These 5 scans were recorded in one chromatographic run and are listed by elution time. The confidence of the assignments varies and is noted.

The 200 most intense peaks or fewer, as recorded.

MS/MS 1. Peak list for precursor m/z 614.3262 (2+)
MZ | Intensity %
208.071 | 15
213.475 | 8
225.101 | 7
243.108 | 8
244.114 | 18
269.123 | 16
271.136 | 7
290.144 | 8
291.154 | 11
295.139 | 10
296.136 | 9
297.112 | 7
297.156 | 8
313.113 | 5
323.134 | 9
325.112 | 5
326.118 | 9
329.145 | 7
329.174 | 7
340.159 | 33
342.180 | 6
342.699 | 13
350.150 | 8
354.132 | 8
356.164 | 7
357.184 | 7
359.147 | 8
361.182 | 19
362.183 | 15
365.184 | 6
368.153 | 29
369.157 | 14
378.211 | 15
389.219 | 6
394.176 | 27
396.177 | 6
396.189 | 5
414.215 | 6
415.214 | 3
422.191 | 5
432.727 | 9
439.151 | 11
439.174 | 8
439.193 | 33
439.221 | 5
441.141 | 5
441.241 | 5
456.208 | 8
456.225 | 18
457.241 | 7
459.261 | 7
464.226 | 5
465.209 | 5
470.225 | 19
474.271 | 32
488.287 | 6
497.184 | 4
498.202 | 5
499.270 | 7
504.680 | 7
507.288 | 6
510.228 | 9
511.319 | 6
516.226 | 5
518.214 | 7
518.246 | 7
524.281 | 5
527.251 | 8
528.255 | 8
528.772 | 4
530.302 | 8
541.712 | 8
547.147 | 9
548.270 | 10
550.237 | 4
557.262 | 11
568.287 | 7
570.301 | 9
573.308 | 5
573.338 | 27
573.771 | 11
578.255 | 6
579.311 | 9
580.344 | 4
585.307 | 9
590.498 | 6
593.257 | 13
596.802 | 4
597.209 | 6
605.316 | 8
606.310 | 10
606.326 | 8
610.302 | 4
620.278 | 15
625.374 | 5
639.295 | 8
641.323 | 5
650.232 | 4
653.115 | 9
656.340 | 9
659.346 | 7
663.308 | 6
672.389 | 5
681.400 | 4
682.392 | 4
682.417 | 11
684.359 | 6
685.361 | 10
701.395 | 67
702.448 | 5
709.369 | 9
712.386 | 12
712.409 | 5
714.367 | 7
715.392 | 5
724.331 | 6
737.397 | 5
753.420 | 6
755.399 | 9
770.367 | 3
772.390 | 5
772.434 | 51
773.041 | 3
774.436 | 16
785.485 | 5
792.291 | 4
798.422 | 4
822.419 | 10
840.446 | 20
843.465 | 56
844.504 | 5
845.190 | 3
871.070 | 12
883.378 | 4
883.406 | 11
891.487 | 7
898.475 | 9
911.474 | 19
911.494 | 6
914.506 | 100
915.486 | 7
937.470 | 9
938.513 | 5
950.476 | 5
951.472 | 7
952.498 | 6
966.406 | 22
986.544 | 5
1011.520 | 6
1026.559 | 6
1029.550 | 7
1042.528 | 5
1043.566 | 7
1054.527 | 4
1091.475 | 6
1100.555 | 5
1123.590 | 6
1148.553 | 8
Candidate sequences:
- ANGAAAAQVLADR (prob. 99%)
Annotated peaks: 225.101 is b3-H2O, 243.108 is b3, 290.144 is y2, 296.136 is b4-H2O, 342.180 is internal-AAAQ, 361.182 is y3, 368.153 is b5-NH3, 369.157 is b5-NH3 13C, 378.211 is y7-NH3^2, 439.193 is b6-NH3, 456.225 is b6, 457.241 is y4-NH3, 474.271 is y4, 510.228 is b7-NH3, 527.251 is b7, 570.301 is y12-NH3^2, 573.338 is y5, 605.316 is precursor-H2O^2, 684.359 is y6-NH3, 701.395 is y6, 755.399 is y7-NH3, 772.434 is y7, 843.465 is y8, 914.506 is y9, 938.513 is b11

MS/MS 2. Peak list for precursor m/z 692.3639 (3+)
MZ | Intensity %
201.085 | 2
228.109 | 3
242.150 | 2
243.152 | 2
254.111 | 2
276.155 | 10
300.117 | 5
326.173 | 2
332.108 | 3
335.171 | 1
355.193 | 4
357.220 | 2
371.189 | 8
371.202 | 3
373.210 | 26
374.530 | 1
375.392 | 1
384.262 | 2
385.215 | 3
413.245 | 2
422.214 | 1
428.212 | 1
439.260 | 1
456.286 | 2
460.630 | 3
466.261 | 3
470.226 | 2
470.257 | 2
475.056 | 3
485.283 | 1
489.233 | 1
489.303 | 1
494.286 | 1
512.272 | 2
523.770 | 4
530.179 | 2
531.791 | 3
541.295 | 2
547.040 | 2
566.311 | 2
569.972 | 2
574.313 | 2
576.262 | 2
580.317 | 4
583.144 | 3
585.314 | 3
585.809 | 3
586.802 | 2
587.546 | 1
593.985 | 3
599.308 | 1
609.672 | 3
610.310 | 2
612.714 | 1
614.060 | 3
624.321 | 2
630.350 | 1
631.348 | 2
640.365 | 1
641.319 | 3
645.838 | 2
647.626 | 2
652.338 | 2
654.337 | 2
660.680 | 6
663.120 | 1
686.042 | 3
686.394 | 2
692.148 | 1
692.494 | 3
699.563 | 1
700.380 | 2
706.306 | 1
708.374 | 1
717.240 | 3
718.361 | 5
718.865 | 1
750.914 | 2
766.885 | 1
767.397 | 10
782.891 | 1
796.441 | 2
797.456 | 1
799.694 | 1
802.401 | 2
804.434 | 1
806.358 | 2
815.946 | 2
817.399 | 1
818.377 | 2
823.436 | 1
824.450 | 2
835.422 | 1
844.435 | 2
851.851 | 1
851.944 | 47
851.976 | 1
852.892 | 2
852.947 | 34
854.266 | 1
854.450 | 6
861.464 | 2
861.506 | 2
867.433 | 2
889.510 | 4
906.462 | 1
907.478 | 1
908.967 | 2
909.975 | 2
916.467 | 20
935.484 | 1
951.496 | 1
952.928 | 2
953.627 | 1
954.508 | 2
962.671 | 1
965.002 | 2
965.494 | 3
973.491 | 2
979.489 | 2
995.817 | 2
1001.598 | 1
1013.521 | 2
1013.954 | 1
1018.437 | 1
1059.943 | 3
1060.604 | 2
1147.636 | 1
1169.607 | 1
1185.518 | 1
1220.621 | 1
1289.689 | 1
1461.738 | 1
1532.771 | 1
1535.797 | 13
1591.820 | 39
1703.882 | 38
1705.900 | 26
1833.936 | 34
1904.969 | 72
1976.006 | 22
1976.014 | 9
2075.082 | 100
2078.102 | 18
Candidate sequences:
- VAAELGVEHRPVIESDPEK (prob. 99%)
Annotated peaks: 242.150 is b3, 276.155 is y2, 332.108 is internal-ESD, 355.193 is y3-H2O, 371.189 is b4, 373.210 is y3, 466.261 is b5-H2O, 470.226 is y4-H2O, 531.791 is b10^2, 541.295 is b6, 580.317 is b11^2, 585.314 is y10^2, 640.365 is b7, 641.319 is internal-PVIESD, 686.394 is b13^2, 718.361 is y12^2, 718.865 is y12^2 13C, 750.914 is b14^2, 817.399 is y7, 844.435 is y15-NH3^2, 851.944 is b16^2, 906.462 is b9, 908.967 is y16-NH3^2, 916.467 is y8, 965.002 is b18^2, 979.489 is y18-H2O^2, 1013.521 is y9, 1169.607 is y10, 1591.820 is y14, 1833.936 is y16, 1904.969 is y17, 1976.006 is y18, 2075.082 is precursor

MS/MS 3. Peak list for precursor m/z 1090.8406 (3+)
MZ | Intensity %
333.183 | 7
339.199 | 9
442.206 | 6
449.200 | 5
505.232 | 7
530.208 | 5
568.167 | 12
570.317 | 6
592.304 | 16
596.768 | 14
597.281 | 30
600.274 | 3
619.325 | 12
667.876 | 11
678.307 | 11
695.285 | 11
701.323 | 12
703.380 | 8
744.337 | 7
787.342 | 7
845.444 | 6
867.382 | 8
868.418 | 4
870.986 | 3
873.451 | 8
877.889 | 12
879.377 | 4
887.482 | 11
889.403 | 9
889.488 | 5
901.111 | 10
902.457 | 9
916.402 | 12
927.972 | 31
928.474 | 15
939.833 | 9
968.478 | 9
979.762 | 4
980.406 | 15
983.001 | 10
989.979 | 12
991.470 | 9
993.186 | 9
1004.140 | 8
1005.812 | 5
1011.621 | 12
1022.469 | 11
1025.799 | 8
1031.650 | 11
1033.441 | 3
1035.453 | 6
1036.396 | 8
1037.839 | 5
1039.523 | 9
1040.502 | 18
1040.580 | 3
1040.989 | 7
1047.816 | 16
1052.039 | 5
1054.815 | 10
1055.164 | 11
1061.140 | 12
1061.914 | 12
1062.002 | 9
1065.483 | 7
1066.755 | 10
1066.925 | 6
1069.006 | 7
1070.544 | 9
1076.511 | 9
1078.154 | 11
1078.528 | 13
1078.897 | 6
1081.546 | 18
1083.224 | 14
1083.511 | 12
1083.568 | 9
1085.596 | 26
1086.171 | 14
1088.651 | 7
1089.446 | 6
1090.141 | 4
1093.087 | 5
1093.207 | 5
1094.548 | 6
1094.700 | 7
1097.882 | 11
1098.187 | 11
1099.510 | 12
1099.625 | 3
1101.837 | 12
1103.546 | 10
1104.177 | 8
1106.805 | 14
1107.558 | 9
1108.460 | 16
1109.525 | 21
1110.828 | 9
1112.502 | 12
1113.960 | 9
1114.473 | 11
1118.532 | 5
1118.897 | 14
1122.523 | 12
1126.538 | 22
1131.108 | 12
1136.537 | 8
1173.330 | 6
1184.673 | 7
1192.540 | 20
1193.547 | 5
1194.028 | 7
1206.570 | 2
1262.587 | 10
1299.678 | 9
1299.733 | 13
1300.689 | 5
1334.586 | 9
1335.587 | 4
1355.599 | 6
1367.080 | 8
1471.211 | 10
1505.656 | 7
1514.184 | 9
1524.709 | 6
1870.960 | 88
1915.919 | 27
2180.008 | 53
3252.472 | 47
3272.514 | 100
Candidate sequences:
- FVDELPIAHVDAASETGYYGGGPGM[Oxidation]QSTAASR (prob. 60%)
Annotated peaks: 333.183 is y3, 592.304 is y6, 596.768 is y13^2, 678.307 is y14^2, 867.382 is y8, 1066.925 is y22-NH3^2, 1192.540 is y13, 1193.547 is y13 13C, 1355.599 is y14, 1915.919 is b18

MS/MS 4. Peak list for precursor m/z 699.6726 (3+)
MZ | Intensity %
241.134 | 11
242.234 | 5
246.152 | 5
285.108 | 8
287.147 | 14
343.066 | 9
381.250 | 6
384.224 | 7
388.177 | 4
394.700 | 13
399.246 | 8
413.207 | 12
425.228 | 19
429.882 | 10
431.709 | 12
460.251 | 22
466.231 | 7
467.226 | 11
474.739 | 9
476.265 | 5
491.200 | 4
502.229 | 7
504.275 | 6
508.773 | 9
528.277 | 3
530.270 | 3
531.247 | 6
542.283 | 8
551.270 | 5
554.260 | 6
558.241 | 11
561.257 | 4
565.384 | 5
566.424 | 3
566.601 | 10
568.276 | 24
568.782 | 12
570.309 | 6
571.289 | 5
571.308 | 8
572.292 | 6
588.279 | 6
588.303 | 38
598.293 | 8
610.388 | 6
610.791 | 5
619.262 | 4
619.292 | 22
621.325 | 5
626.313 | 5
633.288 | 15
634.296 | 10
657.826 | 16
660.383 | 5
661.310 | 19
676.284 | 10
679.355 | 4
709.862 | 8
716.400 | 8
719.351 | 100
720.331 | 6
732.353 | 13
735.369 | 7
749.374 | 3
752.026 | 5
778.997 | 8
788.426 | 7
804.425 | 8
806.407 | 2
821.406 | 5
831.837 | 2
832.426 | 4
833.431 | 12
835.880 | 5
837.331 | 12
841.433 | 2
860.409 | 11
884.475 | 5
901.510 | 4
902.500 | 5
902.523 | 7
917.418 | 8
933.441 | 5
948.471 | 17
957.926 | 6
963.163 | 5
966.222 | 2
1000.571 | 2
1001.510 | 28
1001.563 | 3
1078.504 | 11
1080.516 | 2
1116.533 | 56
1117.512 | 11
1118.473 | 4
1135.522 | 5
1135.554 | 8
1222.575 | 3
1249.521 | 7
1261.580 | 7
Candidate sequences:
- QPIHAMAGAAADMLMQGVER (prob. 99%)
Annotated peaks: 394.700 is b8-H2O^2, 460.251 is y4, 466.231 is b10-NH3^2, 474.739 is b10^2, 476.265 is b4, 491.200 is internal-DMLM, 530.270 is b5-NH3, 531.247 is y9-NH3^2, 571.289 is y5-NH3, 588.303 is y5, 610.791 is y11^2, 633.288 is b13^2, 661.310 is b6-NH3, 719.351 is y6, 732.353 is b7-NH3, 749.374 is b7, 806.407 is b8, 832.426 is y7, 860.409 is b9-NH3, 948.471 is b10, 1001.510 is b11-H2O, 1078.504 is y9, 1116.533 is b12-H2O, 1117.512 is b12-NH3

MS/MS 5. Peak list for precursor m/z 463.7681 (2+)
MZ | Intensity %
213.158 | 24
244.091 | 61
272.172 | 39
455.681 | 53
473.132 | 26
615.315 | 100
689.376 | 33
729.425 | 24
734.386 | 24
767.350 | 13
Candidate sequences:
- VLVEVDPR (prob. 90%)
Annotated peaks: 213.158 is b2, 272.172 is y2, 615.315 is y5

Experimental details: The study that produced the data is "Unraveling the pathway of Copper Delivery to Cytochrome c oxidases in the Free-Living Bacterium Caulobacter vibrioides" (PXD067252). The sample derives from Caulobacter vibrioides NA1000. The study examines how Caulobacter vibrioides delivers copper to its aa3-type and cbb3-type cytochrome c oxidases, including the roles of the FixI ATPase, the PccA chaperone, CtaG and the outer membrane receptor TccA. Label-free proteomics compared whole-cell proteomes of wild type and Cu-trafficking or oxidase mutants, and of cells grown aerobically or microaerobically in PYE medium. Recorded for this sample: strain: NA1000; material: whole cells. Proteolysis: trypsin. Acquisition instrument: timsTOF Pro.